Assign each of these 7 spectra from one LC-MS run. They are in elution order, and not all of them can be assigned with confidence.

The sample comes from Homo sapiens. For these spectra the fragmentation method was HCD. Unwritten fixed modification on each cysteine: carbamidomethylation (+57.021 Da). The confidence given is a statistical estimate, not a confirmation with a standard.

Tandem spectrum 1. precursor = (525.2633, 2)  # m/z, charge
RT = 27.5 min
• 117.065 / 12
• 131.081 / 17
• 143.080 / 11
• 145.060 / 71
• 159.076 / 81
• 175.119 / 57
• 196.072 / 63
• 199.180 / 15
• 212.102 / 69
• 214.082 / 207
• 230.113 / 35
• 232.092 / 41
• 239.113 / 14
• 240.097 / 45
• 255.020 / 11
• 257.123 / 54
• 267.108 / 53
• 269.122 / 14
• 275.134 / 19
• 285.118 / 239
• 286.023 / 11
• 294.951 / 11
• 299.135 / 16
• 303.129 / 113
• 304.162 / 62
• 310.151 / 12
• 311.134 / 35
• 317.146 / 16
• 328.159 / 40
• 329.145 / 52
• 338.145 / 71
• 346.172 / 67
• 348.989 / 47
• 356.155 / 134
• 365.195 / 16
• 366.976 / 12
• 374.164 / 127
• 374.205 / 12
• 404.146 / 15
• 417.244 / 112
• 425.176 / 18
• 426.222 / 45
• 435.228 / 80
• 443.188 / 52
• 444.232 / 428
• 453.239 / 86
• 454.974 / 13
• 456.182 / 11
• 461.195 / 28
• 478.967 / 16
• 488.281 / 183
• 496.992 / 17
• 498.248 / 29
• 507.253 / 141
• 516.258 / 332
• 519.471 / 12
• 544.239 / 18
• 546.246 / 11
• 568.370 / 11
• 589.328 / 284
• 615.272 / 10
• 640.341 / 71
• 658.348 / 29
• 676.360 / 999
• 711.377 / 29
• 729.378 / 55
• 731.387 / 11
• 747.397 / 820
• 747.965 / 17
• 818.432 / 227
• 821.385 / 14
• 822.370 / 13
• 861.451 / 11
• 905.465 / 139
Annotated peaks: 175.119 y1 +R; 304.162 y2 +E; 417.244 y3 +L; 488.281 y4 +A; 589.328 y5 +T; 676.360 y6 +S; 747.397 y7 +A; 374.205 y7++; 818.432 y8 +A; 905.465 y9 +S; 453.239 y9++; 145.060 b2 +GS; 232.092 b3 +S; 303.129 b4 +A; 374.164 b5 +A; 461.195 b6 +S; 658.348 y6-H2O; 365.195 y7-H2O++; 444.232 y9-H2O++; 214.082 b3-H2O; 285.118 b4-H2O; 356.155 b5-H2O; 443.188 b6-H2O; 544.239 b7-H2O; 615.272 b8-H2O; 117.065 a2; 275.134 a4; 346.172 a5; 516.258 prec-H2O++; 131.081 int SA-CO; 143.080 int AA; 159.076 int SA; 212.102 int SAA-H2O; 230.113 int SAA; 317.146 int SSAA
Proposed sequence: GSSAASTALER [high]

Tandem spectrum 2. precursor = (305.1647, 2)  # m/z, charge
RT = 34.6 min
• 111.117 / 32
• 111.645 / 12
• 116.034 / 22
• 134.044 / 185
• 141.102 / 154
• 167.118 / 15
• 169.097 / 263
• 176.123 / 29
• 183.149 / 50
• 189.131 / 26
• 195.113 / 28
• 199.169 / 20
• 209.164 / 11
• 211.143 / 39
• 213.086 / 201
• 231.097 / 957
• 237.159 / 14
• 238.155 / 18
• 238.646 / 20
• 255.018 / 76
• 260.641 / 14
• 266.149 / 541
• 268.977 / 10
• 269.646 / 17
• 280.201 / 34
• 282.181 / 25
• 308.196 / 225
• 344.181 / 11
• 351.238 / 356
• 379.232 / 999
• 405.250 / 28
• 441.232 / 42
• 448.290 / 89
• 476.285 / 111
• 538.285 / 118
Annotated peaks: 134.044 y1 +D; 231.097 y2 +P; 344.181 y3 +L; 441.232 y4 +P; 538.285 y5 +P; 169.097 b2 +AP; 266.149 b3 +P; 379.232 b4 +L; 476.285 b5 +P; 116.034 y1-H2O; 213.086 y2-H2O; 141.102 a2; 238.155 a3; 351.238 a4; 448.290 a5; 167.118 int PP-CO; 183.149 int PL-CO; 195.113 int PP; 211.143 int PL; 308.196 int PPL; 405.250 int PPLP
Proposed sequence: APPLPD [medium] or APPIPD [very low]
Mass alone cannot separate the I and L versions.

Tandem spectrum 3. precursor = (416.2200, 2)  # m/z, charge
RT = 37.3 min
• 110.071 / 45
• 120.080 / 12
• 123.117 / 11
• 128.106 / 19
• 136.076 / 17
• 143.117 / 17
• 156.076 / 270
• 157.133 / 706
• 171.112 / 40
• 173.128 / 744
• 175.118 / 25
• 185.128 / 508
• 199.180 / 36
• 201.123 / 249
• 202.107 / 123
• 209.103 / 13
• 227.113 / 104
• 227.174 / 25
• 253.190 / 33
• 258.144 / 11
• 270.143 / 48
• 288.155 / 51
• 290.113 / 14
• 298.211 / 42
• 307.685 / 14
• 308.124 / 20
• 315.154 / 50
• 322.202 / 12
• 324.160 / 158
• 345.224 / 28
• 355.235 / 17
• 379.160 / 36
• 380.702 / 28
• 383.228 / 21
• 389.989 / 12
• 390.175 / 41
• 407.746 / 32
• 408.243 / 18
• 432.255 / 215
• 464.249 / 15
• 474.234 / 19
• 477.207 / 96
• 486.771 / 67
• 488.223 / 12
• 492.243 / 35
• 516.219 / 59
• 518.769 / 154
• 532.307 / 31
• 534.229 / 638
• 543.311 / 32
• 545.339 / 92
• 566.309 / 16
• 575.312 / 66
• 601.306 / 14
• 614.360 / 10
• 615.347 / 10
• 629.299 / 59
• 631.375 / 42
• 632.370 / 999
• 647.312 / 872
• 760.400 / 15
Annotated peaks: 156.076 y1 +H; 227.113 y2 +A; 390.175 y3 +Y; 477.207 y4 +S; 534.229 y5 +G; 647.312 y6 +L; 324.160 y6++; 760.400 y7 +L; 380.702 y7++; 185.128 b2 +AL; 298.211 b3 +L; 355.235 b4 +G; 209.103 y2-H2O; 516.219 y5-H2O; 629.299 y6-H2O; 315.154 y6-H2O++; 157.133 a2; 143.117 int LG-CO; 171.112 int LG; 199.180 int LL-CO; 227.174 int LL; 258.144 int LGS; 290.113 int GSY-H2O; 308.124 int GSY; 379.160 int GSYA; 110.071 immonium H; 136.076 immonium Y
Proposed sequence: ALLGSYAH [high]

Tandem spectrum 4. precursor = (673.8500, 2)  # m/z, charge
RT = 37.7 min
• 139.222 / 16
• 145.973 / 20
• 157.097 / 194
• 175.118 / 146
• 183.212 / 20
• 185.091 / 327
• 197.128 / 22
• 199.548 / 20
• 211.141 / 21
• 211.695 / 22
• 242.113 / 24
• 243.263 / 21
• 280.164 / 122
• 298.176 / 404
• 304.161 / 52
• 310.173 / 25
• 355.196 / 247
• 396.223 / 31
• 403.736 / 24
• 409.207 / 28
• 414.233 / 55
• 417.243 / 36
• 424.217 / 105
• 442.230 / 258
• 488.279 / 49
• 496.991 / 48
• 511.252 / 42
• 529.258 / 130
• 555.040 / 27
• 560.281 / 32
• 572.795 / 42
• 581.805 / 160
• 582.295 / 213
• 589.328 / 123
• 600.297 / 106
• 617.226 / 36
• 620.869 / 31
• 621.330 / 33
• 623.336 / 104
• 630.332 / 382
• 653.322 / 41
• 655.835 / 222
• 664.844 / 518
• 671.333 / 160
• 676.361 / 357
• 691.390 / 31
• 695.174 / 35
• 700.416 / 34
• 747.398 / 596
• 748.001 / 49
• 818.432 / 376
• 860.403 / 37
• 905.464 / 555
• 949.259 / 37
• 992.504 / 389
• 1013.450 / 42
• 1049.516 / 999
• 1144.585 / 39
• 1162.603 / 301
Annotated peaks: 175.118 y1 +R; 304.161 y2 +E; 417.243 y3 +L; 488.279 y4 +A; 589.328 y5 +T; 676.361 y6 +S; 747.398 y7 +A; 818.432 y8 +A; 905.464 y9 +S; 992.504 y10 +S; 1049.516 y11 +G; 1162.603 y12 +L; 581.805 y12++; 630.332 y13++ +P; 185.091 b2 +SP; 298.176 b3 +L; 355.196 b4 +G; 442.230 b5 +S; 529.258 b6 +S; 600.297 b7 +A; 671.333 b8 +A; 1144.585 y12-H2O; 572.795 y12-H2O++; 621.330 y13-H2O++; 280.164 b3-H2O; 424.217 b5-H2O; 511.252 b6-H2O; 653.322 b8-H2O; 157.097 a2; 414.233 a5; 664.844 prec-H2O++
Proposed sequence: SPLGSSAASTALER [fairly high]

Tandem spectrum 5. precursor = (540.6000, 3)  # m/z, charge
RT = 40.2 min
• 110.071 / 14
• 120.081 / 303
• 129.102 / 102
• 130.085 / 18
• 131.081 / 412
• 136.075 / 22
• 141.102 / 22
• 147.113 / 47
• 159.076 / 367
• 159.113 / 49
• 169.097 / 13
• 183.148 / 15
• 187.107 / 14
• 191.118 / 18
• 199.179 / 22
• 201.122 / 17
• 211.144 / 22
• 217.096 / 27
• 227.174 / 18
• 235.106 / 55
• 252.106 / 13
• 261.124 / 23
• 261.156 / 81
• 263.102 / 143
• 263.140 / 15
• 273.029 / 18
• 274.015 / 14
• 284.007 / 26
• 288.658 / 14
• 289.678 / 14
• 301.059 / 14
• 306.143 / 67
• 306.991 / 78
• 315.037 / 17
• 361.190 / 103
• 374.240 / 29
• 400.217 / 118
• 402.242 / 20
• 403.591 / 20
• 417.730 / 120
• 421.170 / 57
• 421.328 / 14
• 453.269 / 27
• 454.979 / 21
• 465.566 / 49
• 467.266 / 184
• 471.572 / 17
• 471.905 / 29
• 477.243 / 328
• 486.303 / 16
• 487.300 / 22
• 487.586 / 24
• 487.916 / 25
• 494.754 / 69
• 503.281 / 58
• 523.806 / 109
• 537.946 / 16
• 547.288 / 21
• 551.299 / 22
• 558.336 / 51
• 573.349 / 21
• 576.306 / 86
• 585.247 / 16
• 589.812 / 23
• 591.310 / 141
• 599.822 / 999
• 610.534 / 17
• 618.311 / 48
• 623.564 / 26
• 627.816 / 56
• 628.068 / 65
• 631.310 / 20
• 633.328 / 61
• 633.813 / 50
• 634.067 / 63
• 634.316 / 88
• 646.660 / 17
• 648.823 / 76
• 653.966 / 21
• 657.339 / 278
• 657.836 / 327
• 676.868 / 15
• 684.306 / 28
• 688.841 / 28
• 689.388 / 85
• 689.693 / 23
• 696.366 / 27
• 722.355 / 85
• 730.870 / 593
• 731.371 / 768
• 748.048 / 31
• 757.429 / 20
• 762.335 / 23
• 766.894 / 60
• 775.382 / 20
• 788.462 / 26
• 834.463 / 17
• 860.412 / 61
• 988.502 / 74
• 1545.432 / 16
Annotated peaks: 147.113 y1 +K; 261.156 y2 +N; 131.081 y2++; 374.240 y3 +I; 503.281 y4 +E; 618.311 y5 +D; 860.412 y7 +NQ; 988.502 y8 +K; 494.754 y8++; 551.299 y9++ +L; 599.822 y10++ +P; 657.339 y11++ +D; 730.870 y12++ +F; 487.586 y12+++; 159.076 b2 +SA; 306.143 b3 +F; 421.170 b4 +D; 631.310 b6 +PL; 129.102 y1-H2O; 130.085 y1-NH3; 591.310 y10-NH3++; 648.823 y11-NH3++; 722.355 y12-NH3++; 183.148 int PL-CO; 211.144 int PL; 235.106 int FD-CO; 263.102 int FD; 696.366 int PLKNQD; 120.081 immonium F; 657.836 y11++ M+1; 731.371 y12++ M+1
Proposed sequence: SAFDPLKNQDEINK picked at isotope +1 [fairly high]

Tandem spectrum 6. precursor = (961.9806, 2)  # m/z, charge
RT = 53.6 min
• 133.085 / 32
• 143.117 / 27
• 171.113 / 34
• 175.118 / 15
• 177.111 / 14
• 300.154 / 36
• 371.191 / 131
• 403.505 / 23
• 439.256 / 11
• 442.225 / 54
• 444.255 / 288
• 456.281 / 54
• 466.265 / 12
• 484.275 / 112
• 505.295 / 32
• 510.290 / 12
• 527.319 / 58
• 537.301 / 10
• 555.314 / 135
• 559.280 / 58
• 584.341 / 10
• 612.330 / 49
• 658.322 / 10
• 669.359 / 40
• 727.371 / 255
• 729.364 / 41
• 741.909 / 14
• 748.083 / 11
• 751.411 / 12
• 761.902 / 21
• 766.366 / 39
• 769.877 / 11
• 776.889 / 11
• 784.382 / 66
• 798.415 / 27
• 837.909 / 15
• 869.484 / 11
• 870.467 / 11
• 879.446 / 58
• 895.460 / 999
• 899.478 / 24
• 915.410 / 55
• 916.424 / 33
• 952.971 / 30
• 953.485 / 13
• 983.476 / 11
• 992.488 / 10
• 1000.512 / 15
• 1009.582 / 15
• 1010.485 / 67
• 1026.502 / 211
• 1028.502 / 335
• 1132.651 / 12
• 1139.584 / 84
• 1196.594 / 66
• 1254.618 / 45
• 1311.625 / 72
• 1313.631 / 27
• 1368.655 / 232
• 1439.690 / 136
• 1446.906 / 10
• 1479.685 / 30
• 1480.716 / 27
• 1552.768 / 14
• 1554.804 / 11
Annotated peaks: 175.118 y1 +R; 444.255 y4 +PTA; 559.280 y5 +D; 727.371 y7 +PA; 798.415 y8 +A; 895.460 y9 +P; 1026.502 y10 +M; 1139.584 y11 +L; 1254.618 y12 +D; 1311.625 y13 +G; 1368.655 y14 +G; 1439.690 y15 +A; 1552.768 y16 +L; 776.889 y16++; 171.113 b2 +GL; 300.154 b3 +E; 371.191 b4 +A; 484.275 b5 +L; 555.314 b6 +A; 612.330 b7 +G; 669.359 b8 +G; 784.382 b9 +D; 1028.502 b11 +LM; 1196.594 b13 +PA; 466.265 b5-H2O; 537.301 b6-H2O; 766.366 b9-H2O; 879.446 b10-H2O; 1010.485 b11-H2O; 143.117 a2; 456.281 a5; 527.319 a6; 584.341 a7; 1000.512 a11; 952.971 prec-H2O++
Proposed sequence: GLEALAGGDLMPAPADPTAR [high]

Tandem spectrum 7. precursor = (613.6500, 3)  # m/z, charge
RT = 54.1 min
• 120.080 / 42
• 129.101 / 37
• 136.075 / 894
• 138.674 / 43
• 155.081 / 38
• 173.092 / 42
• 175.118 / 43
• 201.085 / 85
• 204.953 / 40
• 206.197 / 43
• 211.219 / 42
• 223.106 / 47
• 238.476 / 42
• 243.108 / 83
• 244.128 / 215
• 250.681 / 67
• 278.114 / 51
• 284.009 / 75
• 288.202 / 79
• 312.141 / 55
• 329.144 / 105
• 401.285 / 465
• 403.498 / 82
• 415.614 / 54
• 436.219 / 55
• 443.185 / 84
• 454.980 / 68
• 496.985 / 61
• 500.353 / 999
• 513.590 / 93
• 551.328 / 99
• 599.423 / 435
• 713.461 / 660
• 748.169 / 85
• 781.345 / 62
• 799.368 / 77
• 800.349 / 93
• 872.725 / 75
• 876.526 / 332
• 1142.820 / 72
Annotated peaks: 175.118 y1 +R; 288.202 y2 +L; 401.285 y3 +L; 500.353 y4 +V; 250.681 y4++; 599.423 y5 +V; 713.461 y6 +N; 876.526 y7 +Y; 201.085 b2 +AE; 329.144 b3 +Q; 443.185 b4 +N; 799.368 b8; 781.345 b8-H2O; 173.092 a2; 243.108 int QN; 278.114 int YN; 136.075 immonium Y
Proposed sequence: AEQNPTASYYNVVLLR picked at isotope +1 [fairly high]